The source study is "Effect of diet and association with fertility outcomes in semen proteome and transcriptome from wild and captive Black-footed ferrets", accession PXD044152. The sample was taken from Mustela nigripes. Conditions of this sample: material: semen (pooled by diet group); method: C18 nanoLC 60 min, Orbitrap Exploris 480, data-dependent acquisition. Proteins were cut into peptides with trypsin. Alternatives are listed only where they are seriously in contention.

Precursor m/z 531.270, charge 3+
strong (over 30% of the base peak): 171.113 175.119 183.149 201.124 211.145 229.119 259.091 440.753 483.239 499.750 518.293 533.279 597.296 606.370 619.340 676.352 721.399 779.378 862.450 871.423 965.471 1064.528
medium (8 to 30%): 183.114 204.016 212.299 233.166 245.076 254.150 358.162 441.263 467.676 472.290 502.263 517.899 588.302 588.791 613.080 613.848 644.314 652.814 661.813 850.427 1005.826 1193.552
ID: VAVEEVDEDGKFVR (high, 99%)
Explained intensity: 37%
Annotated peaks: {"y1": 175.119, "y5": 606.370, "y6": 721.399, "y8": 965.471, "y8^2+": 483.239, "y9": 1064.528, "y10^2+": 597.296, "y11^2+": 661.813, "b2": 171.113, "y10-NH3^2+": 588.791, "y11-H2O^2+": 652.814, "int VEE": 358.162}